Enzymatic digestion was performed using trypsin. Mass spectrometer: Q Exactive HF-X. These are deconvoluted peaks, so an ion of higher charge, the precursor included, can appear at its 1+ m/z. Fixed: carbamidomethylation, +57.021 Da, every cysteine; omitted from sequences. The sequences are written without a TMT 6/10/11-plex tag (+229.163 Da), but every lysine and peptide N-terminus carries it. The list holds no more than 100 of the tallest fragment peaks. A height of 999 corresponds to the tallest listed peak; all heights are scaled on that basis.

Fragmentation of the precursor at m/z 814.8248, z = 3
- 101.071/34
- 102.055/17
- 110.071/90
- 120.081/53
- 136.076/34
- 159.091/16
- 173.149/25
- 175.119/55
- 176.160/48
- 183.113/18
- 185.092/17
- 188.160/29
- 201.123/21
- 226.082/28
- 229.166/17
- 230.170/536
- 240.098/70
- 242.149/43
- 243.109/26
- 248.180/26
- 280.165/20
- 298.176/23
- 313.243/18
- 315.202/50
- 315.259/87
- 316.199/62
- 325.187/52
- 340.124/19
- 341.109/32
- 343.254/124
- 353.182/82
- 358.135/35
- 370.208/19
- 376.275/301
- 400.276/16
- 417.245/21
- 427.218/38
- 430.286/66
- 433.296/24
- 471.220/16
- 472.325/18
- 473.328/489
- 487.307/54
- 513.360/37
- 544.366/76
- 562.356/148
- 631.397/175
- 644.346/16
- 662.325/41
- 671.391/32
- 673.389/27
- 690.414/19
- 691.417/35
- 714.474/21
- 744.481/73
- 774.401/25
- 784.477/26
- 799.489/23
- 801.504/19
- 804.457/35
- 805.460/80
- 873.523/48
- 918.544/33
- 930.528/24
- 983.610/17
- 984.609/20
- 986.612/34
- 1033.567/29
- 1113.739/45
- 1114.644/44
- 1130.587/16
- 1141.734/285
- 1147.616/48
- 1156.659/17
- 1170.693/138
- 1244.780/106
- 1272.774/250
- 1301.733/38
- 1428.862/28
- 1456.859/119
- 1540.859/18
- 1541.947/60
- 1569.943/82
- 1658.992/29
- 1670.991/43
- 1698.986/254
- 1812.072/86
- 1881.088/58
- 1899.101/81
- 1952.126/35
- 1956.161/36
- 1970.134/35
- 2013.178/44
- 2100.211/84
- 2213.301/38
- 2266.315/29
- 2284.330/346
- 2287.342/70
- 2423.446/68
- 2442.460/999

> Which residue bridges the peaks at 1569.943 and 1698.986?
Observed 129.043, residue mass 129.043, matched to glutamate (E).

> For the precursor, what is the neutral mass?
M = (m/z − 1.00728) × 3 = 2441.453 Da.

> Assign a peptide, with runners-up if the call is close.
LSGPSLKMPSLEISAPK (99%)

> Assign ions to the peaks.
[(2442.460, "precursor"), (230.170, "whole tag"), (473.328, "y2"), (376.275, "y1"), (1141.734, "b7"), (1698.986, "b12"), (1272.774, "b8"), (631.397, "y4"), (1170.693, "y9"), (343.254, "b1"), (1456.859, "b10"), (1244.780, "a8"), (315.259, "a1"), (1812.072, "b13"), (2100.211, "y16"), (1569.943, "b11"), (1899.101, "b14"), (544.366, "y3"), (744.481, "y5"), (430.286, "b2"), (316.199, "y4²⁺"), (1541.947, "a11"), (1881.088, "b14-H2O"), (487.307, "b3"), (873.523, "y6"), (1113.739, "a7"), (2013.178, "y15"), (1670.991, "a12"), (427.218, "int. PSLE"), (1301.733, "y10"), (1956.161, "y14"), (1970.134, "b15"), (1952.126, "b15-H2O"), (986.612, "y7"), (671.391, "b5"), (1658.992, "y11"), (1428.862, "a10"), (673.389, "int. KMPS"), (784.477, "b6"), (298.176, "int. PSL"), (201.123, "int. SL"), (280.165, "int. PSL-H2O"), (183.113, "int. SL-H2O"), (102.055, "Imm-E"), (185.092, "int. PS")]